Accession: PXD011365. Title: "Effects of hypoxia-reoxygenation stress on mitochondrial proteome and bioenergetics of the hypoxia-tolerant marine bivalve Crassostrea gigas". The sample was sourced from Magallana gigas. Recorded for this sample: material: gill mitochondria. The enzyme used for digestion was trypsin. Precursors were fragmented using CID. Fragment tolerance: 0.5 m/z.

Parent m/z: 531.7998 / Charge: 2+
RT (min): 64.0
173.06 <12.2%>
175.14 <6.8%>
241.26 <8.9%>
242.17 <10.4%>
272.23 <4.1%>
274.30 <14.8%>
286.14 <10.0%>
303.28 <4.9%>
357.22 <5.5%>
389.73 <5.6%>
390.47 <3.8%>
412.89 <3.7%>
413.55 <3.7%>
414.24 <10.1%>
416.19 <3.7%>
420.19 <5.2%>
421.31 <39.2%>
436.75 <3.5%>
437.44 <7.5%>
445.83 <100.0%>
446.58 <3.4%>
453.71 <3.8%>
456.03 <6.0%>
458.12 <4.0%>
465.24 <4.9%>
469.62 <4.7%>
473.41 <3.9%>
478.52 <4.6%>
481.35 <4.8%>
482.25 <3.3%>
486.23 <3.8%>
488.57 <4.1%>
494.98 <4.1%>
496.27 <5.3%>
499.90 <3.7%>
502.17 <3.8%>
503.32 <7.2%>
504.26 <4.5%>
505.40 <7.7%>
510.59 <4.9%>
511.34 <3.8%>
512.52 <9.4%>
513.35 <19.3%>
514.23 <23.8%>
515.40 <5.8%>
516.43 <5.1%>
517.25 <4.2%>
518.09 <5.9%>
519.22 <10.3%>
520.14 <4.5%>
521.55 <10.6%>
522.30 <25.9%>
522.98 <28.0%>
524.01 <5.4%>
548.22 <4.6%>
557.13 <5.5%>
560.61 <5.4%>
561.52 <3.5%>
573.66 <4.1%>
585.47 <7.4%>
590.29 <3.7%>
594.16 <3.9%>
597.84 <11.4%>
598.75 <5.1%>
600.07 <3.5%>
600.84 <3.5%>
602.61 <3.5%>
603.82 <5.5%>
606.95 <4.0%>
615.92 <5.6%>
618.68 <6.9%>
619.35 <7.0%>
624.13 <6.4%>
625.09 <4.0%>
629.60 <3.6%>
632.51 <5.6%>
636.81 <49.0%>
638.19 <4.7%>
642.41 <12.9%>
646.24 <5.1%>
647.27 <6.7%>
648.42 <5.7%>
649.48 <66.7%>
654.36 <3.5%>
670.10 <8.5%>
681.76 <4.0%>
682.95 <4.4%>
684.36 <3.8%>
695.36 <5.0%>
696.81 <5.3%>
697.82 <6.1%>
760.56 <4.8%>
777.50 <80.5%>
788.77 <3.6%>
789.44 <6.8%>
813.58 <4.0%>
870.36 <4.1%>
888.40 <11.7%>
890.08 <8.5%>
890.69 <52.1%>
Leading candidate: TALQDLFVR, high
Observed mass: 1061.585 Da
Residues whose order the peaks leave open: T1-A2, D5-L6
Matched peaks: 445.83 y(7)++ | 777.50 y(6) | 649.48 y(5) | 890.69 y(7) | 421.31 y(3) | 522.98 prec-H2O++ | 274.30 y(2) | 642.41 b(6) | 173.06 b(2) | 888.40 b(8) | 414.24 b(4) | 286.14 b(3) | 175.14 y(1) | 789.44 b(7)